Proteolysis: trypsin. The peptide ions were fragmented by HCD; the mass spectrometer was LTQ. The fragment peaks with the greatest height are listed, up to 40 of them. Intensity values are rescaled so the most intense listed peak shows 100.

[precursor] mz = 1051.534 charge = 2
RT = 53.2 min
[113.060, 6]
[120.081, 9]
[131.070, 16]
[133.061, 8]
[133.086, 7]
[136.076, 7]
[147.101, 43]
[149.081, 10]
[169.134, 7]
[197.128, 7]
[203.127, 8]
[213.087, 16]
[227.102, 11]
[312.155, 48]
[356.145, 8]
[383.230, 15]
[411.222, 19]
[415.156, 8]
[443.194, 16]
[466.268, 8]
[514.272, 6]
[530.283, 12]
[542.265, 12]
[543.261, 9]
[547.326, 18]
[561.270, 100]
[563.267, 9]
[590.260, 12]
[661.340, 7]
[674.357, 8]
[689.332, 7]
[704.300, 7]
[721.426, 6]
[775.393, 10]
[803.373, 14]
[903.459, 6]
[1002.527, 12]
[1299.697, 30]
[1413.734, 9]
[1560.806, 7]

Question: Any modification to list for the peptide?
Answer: No, none.

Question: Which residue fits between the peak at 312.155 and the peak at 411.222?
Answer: The spacing comes out at 99.067. That corresponds to valine (V), residue mass 99.068.

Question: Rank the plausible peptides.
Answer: VPDVMFNPSIVQTIPGMEK
Reliability: 0.99

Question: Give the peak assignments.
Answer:
561.270: y5
674.357: y6
775.393: y7
903.459: y8
1002.527: y9
1299.697: y12
1413.734: y13
1560.806: y14
197.128: b2
312.155: b3
411.222: b4
542.265: b5
689.332: b6
803.373: b7
543.261: y5-H2O
169.134: a2
383.230: a4
514.272: a5
661.340: a6
213.087: internal PD
443.194: internal PDVM
590.260: internal PDVMF
120.081: imm. F

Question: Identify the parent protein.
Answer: Actin-related protein 4 (ARP4, Q84M92), residues 308 to 326 (not unique: other genes encoding it, 3).

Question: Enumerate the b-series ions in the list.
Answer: b2, b3, b4, b5, b6 and b7.

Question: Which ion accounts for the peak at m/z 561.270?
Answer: That's y5 at m/z 561.270, in other words the last 5 residues (PGMEK), charge 1+.

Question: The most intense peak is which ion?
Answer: m/z 561.270: y5, the last 5 residues (PGMEK), charge 1+.